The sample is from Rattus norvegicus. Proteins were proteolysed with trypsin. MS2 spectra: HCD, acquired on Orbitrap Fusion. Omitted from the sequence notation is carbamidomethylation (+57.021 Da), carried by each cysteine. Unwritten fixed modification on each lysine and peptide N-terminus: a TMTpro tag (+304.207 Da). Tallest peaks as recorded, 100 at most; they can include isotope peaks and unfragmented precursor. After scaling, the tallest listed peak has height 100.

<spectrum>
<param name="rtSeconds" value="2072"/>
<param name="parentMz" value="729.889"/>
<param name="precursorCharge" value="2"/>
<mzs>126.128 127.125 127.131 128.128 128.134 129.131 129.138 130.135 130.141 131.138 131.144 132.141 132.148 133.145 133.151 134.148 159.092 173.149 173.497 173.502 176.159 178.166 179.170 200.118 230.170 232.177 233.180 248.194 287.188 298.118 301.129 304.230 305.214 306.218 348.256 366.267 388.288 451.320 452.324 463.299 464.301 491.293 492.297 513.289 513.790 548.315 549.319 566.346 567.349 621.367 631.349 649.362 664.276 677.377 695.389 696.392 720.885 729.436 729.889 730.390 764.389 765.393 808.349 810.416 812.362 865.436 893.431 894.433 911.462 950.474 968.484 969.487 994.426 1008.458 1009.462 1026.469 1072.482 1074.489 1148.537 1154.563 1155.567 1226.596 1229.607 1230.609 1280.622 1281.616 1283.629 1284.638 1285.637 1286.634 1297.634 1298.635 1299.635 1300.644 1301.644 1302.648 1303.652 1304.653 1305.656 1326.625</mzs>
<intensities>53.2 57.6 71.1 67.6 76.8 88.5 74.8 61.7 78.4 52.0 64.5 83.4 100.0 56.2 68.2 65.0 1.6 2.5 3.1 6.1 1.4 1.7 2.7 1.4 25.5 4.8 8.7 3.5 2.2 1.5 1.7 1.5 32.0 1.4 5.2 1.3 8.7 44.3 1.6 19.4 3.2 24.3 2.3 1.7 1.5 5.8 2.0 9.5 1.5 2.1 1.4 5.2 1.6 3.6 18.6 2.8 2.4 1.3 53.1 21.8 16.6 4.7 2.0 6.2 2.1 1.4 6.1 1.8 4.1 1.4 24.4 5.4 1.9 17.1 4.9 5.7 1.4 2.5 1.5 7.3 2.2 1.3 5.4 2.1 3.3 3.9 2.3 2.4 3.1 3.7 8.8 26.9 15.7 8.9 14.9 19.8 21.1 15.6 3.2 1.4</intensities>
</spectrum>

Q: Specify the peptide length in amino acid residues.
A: 7 amino acid residues.

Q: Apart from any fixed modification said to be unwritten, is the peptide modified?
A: No reportable modification.

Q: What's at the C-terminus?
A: Residue: lysine (K).

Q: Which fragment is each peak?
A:
451.320 y1 +K
566.346 y2 +D
695.389 y3 +E
810.416 y4 +D
911.462 y5 +T
968.484 y6 +G
491.293 b1 +W
548.315 b2 +G
649.362 b3 +T
764.389 b4 +D
893.431 b5 +E
1008.458 b6 +D
677.377 y3-H2O
950.474 y6-H2O
631.349 b3-H2O
463.299 a1
621.367 a3
865.436 a5
720.885 precursor-H2O++
729.889 precursor++
159.092 imm(W)
305.214 intact tag
126.128 reporter ion
127.125 reporter ion
127.131 reporter ion
128.128 reporter ion
128.134 reporter ion
129.131 reporter ion
129.138 reporter ion
130.135 reporter ion
130.141 reporter ion
131.138 reporter ion
131.144 reporter ion
132.141 reporter ion
132.148 reporter ion
133.145 reporter ion
133.151 reporter ion
134.148 reporter ion
306.218 intact tag isotope
452.324 y1 isotope
464.301 a1 isotope
492.297 b1 isotope
549.319 b2 isotope
567.349 y2 isotope
696.392 y3 isotope
730.390 precursor++ isotope
765.393 b4 isotope
894.433 b5 isotope
969.487 y6 isotope
1009.462 b6 isotope

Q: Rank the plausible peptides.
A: WGTDEDK
Confidence: 99%

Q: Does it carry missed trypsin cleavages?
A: Count: 0.

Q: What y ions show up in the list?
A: y1, y2, y3, y4, y5 and y6.

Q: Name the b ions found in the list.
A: b1, b2, b3, b4, b5 and b6.

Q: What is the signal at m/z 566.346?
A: m/z 566.346: y2, the last 2 residues (DK), charge 1+.